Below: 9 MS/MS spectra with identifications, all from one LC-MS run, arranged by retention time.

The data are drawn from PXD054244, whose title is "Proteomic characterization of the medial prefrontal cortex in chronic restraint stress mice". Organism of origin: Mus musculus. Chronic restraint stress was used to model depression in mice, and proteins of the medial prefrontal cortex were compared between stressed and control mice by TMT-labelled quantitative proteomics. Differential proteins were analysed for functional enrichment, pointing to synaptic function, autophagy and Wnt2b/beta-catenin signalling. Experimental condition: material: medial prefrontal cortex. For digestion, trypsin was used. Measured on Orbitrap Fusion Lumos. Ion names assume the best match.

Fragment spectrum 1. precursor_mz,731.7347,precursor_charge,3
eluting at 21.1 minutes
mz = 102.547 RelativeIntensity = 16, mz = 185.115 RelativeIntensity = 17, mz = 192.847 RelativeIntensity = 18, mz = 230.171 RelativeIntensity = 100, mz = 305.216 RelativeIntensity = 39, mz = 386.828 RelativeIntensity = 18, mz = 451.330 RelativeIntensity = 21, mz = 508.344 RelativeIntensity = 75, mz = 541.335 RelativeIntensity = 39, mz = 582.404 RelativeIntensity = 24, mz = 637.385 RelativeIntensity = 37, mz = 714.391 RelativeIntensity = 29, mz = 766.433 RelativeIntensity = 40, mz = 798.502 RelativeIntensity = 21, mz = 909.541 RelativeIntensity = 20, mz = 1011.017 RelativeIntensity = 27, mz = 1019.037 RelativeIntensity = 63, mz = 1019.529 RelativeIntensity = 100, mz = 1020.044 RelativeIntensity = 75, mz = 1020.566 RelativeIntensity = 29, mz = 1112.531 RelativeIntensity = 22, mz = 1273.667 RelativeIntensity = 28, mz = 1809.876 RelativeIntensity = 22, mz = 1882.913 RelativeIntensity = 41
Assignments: whole tag = 305.216 | y1 = 451.330 | y2 = 508.344 | b5²⁺ = 541.335 | y3 = 637.385 | b9²⁺ = 714.391 | y4 = 766.433 | y8 = 1112.531
Candidate: (tmtpro)-K(tmtpro)GSAEGSSDEEGK(tmtpro)
Assignment confidence: 90%
Theoretical neutral mass: 2192.1742 Da
Protein: Hepatoma-derived growth factor (Hdgf, P51859)

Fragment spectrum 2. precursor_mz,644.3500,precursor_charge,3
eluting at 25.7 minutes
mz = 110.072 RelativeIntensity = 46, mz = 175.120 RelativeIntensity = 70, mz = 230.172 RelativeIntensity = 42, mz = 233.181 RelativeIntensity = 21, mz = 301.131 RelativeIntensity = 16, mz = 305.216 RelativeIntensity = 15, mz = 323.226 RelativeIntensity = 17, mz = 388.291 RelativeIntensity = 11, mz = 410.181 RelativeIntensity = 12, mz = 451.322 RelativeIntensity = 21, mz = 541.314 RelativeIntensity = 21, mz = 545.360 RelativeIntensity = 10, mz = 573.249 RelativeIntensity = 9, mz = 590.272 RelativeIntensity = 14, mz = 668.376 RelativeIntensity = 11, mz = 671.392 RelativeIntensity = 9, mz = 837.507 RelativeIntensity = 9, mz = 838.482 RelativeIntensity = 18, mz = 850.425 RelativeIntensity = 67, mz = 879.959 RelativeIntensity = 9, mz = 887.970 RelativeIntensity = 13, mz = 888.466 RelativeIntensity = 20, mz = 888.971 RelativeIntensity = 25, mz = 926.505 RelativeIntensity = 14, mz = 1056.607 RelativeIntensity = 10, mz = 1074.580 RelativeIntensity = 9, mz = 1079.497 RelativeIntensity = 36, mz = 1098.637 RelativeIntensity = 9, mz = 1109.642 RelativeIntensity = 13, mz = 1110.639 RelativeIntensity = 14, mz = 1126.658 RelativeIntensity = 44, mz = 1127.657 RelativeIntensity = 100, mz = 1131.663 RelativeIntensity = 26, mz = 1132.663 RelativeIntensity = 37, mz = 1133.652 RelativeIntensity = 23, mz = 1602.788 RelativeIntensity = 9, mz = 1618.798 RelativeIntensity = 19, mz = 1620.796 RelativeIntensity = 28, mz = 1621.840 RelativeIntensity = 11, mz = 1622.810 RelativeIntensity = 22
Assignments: immonium H = 110.072 | y1 = 175.120 | whole tag = 305.216 | y3-NH3 = 410.181 | b4²⁺ = 541.314 | y4-NH3 = 573.249 | y4 = 590.272 | b6²⁺ = 671.392 | y6 = 850.425 | y8 = 1079.497
Candidate: (tmtpro)-K(tmtpro)DNDFIYHDR
Assignment confidence: 90%
Theoretical neutral mass: 1930.0194 Da
Protein: Programmed cell death 6-interacting protein (Pdcd6ip, Q9WU78)

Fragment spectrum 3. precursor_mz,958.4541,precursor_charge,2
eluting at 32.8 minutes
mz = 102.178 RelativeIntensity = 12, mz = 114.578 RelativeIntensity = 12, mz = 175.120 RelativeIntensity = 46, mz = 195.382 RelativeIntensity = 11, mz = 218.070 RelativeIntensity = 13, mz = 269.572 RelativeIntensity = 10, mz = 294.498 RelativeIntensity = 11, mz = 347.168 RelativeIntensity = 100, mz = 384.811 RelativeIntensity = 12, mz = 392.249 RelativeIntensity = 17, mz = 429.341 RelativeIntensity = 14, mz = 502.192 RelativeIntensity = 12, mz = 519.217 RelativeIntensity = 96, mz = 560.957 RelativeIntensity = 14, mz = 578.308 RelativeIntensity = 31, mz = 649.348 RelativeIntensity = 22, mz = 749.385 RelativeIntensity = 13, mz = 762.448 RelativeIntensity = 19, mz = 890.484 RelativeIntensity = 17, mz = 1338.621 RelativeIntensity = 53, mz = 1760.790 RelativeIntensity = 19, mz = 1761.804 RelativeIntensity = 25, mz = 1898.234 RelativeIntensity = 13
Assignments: y1 = 175.120 | y3 = 347.168 | b1 = 392.249 | y5-NH3 = 502.192 | y5 = 519.217 | b3 = 578.308 | b4 = 649.348 | b7 = 890.484
Candidate: (tmtpro)-SADALAGYAASDGDGDR
Assignment confidence: 90%
Theoretical neutral mass: 1914.8880 Da
Protein: Brain-enriched guanylate kinase-associated protein (Begain, Q68EF6)

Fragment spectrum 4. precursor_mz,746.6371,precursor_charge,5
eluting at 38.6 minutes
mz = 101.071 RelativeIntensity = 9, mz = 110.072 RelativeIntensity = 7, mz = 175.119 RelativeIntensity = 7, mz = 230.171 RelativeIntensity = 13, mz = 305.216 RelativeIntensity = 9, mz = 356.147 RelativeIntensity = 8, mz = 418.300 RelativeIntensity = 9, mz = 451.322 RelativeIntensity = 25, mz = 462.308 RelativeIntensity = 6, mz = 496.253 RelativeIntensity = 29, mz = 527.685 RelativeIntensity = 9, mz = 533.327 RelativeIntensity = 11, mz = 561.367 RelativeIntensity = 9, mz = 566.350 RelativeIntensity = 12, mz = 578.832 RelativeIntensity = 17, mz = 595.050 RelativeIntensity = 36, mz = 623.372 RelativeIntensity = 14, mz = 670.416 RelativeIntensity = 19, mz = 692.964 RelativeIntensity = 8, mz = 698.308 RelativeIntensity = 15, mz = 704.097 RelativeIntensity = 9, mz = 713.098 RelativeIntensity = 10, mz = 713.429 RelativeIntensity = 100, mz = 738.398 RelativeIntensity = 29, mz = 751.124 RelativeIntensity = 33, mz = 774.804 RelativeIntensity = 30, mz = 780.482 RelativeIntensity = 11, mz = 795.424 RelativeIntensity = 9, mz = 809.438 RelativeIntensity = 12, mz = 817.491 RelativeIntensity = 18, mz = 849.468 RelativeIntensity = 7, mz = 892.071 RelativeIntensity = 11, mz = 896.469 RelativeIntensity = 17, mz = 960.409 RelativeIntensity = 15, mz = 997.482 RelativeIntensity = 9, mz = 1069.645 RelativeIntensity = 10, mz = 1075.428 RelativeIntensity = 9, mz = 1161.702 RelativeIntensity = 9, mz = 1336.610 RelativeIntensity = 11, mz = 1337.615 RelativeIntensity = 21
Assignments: immonium Q = 101.071 | whole tag = 305.216 | int. PEE = 356.147 | y1 = 451.322 | b4³⁺ = 462.308 | b6³⁺ = 527.685 | b7³⁺ = 561.367 | y2 = 566.350 | b8³⁺ = 595.050 | y3 = 623.372 | b10³⁺ = 670.416 | b4²⁺ = 692.964 | b11³⁺ = 713.429 | b12³⁺ = 751.124 | b13³⁺ = 774.804 | b14³⁺ = 817.491 | b8²⁺ = 892.071 | b11²⁺ = 1069.645 | b13²⁺ = 1161.702
Candidate: (tmtpro)-K(tmtpro)QSK(tmtpro)PVTTPEEIAQVATISANGDK(tmtpro)
Assignment confidence: 99%
Theoretical neutral mass: 3728.1466 Da
Protein: 60 kDa heat shock protein, mitochondrial (Hspd1, P63038)

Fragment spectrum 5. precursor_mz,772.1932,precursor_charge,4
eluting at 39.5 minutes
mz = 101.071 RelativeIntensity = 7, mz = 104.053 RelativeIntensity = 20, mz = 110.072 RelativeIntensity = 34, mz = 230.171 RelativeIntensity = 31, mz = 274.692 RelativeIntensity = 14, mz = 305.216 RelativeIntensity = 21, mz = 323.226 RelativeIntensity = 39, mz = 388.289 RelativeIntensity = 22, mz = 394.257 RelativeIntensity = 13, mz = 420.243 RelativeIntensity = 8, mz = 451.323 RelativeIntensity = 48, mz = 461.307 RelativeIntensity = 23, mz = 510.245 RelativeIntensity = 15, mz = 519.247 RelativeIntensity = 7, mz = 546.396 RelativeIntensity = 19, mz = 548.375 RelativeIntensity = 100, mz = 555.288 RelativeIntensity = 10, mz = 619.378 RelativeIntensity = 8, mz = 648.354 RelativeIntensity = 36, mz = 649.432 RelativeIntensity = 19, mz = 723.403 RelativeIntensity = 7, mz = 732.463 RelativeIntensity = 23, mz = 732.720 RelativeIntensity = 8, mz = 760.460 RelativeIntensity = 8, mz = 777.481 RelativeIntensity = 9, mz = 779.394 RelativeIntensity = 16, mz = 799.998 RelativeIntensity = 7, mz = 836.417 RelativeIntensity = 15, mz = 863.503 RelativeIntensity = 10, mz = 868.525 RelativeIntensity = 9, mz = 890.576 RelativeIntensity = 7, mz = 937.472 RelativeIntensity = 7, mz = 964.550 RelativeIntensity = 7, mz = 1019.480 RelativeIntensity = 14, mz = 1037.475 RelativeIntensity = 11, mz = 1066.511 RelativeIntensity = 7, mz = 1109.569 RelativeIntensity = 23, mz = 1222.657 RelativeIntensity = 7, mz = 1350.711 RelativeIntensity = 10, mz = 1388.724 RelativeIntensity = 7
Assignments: immonium Q = 101.071 | immonium M = 104.053 | immonium H = 110.072 | y2²⁺ = 274.692 | whole tag = 305.216 | y1 = 451.323 | y2 = 548.375 | y8²⁺ = 619.378 | y3 = 649.432 | b14³⁺ = 732.720 | y4-NH3 = 760.460 | y4 = 777.481 | y5 = 890.576 | y17-H2O²⁺ = 1109.569
Candidate: (tmtpro)-LK(tmtpro)GEMMDLQHGSLFLQTPK(tmtpro)
Assignment confidence: 90%
Theoretical neutral mass: 3084.7286 Da
Protein: L-lactate dehydrogenase B chain (Ldhb, P16125)

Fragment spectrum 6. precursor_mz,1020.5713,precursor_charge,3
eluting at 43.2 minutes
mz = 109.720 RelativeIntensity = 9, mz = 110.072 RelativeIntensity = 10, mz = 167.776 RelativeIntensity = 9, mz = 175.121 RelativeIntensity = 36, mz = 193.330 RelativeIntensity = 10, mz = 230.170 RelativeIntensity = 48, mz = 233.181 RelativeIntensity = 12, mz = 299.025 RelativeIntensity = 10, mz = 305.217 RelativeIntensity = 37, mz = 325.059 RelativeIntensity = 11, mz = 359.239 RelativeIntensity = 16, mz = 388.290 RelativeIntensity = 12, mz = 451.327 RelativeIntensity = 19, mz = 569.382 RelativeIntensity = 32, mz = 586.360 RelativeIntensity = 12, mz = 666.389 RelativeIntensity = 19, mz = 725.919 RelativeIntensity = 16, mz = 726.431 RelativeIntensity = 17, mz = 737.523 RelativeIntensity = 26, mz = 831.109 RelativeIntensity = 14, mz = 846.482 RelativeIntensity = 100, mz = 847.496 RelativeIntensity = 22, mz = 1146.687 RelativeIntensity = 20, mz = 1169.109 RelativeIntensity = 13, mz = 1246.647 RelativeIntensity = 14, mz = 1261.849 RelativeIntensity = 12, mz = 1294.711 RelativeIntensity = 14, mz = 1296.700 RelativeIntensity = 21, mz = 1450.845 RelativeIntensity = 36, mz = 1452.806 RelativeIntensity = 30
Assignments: y1 = 175.121 | whole tag = 305.217 | y3 = 359.239 | y5 = 569.382 | b6²⁺ = 666.389 | b1 = 737.523 | y7 = 846.482 | b4 = 1146.687 | y10 = 1450.845
Candidate: (tmtpro)-K(tmtpro)FFDANYDGK(tmtpro)DYNPLLAR
Assignment confidence: 90%
Theoretical neutral mass: 3058.6698 Da
Protein: Microtubule-associated protein RP/EB family member 3 (Mapre3, Q6PER3)

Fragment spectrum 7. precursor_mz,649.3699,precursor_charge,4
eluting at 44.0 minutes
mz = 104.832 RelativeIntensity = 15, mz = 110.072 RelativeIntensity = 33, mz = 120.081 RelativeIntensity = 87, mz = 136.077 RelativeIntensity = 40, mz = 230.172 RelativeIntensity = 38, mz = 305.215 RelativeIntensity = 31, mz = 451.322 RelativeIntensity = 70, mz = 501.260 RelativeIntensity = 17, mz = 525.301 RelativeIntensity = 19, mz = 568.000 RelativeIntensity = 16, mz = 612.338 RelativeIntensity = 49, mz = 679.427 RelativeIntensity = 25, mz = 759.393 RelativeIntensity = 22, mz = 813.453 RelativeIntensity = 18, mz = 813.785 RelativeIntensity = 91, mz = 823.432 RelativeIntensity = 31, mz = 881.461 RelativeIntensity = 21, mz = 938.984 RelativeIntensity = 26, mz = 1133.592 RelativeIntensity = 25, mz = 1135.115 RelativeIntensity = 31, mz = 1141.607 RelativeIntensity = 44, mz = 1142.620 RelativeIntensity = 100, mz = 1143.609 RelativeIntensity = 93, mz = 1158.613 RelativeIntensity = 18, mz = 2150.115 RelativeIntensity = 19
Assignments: immonium F = 120.081 | immonium Y = 136.077 | whole tag = 305.215 | y1 = 451.322 | b2 = 525.301 | b3 = 612.338 | y3 = 679.427 | b4 = 759.393 | b8 = 1133.592
Candidate: (tmtpro)-GYSFTTTAEREIVRDIK(tmtpro)
Assignment confidence: 90%
Theoretical neutral mass: 2593.4361 Da

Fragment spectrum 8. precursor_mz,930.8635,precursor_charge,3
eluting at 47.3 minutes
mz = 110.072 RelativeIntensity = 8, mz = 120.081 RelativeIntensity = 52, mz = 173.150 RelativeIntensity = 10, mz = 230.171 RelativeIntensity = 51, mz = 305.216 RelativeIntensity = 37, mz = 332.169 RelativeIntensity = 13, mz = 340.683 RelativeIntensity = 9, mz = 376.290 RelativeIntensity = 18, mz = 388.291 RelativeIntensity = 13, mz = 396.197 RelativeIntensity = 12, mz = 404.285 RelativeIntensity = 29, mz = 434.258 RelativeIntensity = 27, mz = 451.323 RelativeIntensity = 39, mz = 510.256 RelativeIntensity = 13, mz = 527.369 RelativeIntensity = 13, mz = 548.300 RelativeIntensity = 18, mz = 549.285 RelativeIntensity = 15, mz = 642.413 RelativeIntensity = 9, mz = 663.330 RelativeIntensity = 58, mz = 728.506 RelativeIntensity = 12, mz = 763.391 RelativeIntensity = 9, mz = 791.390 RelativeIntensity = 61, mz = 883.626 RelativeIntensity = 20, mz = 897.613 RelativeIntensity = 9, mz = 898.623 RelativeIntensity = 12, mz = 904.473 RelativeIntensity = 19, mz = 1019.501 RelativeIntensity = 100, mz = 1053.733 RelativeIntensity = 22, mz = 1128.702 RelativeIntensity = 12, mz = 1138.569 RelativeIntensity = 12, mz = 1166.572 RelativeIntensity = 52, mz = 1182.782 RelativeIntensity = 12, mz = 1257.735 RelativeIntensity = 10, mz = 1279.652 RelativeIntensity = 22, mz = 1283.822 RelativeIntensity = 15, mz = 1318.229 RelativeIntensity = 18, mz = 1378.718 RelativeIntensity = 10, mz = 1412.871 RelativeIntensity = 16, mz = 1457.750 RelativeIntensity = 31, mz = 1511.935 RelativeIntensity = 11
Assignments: immonium F = 120.081 | whole tag = 305.216 | b1 = 434.258 | y1 = 451.323 | y4²⁺ = 527.369 | b2 = 548.300 | y6²⁺ = 642.413 | b3 = 663.330 | a4 = 763.391 | b4 = 791.390 | y2 = 883.626 | b5 = 904.473 | b6 = 1019.501 | y4 = 1053.733 | a7 = 1138.569 | b7 = 1166.572 | y5 = 1182.782 | b8 = 1279.652 | y6 = 1283.822 | b9 = 1378.718 | y7 = 1412.871 | y8 = 1511.935
Candidate: (tmtpro)-ENDQLDFIVETEGLK(tmtpro)K(tmtpro)
Assignment confidence: 99%
Theoretical neutral mass: 2789.5633 Da

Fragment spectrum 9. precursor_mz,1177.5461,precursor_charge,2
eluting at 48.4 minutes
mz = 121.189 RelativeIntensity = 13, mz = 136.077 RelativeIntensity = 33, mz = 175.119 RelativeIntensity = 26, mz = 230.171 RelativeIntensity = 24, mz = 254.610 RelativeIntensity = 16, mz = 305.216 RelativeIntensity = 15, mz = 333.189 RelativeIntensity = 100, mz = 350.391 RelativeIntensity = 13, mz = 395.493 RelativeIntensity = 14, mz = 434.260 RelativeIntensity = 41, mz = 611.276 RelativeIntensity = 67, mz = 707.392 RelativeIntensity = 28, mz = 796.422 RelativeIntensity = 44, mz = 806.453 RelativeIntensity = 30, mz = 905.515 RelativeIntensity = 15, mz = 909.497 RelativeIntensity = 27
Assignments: immonium Y = 136.077 | y1 = 175.119 | whole tag = 305.216 | y3 = 333.189 | b1 = 434.260 | y5 = 611.276 | b4 = 796.422 | b5 = 909.497
Candidate: (tmtpro)-ETFNLYYYETDYDTGR
Assignment confidence: 90%
Theoretical neutral mass: 2353.0711 Da
Protein: Ephrin type-A receptor 7 (Epha7, Q61772)